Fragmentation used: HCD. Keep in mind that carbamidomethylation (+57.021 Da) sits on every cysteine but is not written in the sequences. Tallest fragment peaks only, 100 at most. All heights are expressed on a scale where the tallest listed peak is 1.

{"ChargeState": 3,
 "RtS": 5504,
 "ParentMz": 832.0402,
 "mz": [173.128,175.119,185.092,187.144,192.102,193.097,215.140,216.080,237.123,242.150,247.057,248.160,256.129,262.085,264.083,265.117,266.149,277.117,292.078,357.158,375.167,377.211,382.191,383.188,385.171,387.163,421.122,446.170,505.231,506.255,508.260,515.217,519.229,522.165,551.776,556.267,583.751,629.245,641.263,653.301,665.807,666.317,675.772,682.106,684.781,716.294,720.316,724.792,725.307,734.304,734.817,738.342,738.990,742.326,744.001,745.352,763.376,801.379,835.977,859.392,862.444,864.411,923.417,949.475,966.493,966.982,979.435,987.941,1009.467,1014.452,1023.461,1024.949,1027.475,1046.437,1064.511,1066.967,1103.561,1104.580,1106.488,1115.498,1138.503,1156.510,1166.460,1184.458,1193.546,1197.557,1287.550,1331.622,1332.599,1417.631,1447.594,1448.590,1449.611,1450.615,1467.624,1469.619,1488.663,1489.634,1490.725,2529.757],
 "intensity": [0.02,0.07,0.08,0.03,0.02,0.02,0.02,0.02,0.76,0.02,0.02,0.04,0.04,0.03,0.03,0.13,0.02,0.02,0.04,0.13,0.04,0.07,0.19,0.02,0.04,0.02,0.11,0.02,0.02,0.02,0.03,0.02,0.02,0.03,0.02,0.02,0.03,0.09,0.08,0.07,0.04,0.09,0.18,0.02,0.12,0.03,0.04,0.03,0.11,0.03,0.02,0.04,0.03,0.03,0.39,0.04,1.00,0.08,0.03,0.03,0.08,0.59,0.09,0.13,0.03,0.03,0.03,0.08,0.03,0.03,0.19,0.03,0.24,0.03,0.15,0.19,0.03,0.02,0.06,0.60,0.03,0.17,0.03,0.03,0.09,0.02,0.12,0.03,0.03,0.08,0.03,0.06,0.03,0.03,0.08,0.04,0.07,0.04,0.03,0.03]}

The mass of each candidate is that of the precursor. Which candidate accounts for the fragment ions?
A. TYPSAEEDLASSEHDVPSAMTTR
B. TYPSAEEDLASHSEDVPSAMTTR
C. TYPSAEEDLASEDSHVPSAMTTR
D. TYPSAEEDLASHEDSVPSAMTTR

Candidate D. Ion matches (b and y): 17 for A, 18 for B, 17 for C and 20 for D.

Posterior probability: 99%
Assigned peaks: y1+ = 175.119, internal-PS = 185.092, a2+ = 237.123, internal-PSA = 256.129, b2+ = 265.117, y3+ = 377.211, y7++ = 382.191, internal-PSAE = 385.171, y4+ = 508.260, internal-PSAEED = 629.245, y12++ = 665.807, y6+ = 666.317, y21+++ = 744.001, y7-H2O+ = 745.352, y7+ = 763.376, y15++ = 801.379, y8+ = 862.444, y17++ = 923.417, y9+ = 949.475, y18-NH3++ = 979.435, y18++ = 987.941, y19-H2O++ = 1014.452, y19++ = 1023.461, y10+ = 1064.511, y20++ = 1066.967, y21-H2O++ = 1106.488, y21++ = 1115.498, y11+ = 1193.546, y13+ = 1417.631, y14+ = 1488.663
Another precursor seems to contribute: ITCMEYPNFEETK [z=2] - b2+ = 215.140, y2+ = 248.160, b3+ = 375.167, y7+ = 864.411, y8+ = 1027.475, y9+ = 1156.510, y10+ = 1287.550, y11+ = 1447.594